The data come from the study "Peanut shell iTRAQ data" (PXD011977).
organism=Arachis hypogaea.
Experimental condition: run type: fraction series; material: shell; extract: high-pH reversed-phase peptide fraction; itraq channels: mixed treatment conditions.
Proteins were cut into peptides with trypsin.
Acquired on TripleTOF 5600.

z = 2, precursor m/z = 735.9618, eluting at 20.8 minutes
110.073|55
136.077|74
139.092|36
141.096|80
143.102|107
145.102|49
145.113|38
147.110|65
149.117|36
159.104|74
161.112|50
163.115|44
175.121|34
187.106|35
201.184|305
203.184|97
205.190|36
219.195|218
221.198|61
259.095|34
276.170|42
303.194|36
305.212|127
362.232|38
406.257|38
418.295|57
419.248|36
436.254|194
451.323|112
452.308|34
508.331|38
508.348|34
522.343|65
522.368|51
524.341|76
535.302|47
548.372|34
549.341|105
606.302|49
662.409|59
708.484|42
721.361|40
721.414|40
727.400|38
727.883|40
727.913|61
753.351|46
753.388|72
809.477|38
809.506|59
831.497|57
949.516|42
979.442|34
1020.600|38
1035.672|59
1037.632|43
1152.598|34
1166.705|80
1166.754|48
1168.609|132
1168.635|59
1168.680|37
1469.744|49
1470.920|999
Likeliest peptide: [+304.2054]-MLLSTVAK[+304.2054]
Reliability: 0.90
Elemental formula: C52[13C]14H119N15[15N]2O17S
Intensity explained: 35%
Bond coverage: 4 of 7
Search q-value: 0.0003
Neutral mass: 1469.909 Da
Peak assignments: 451.323: y1+ | 809.506: y5+ | 1035.672: y7+ | 436.254: b1+ | 549.341: b2+ | 662.409: b3+ | 1020.600: b7+ | 1470.920: p+ | 305.212: tag ion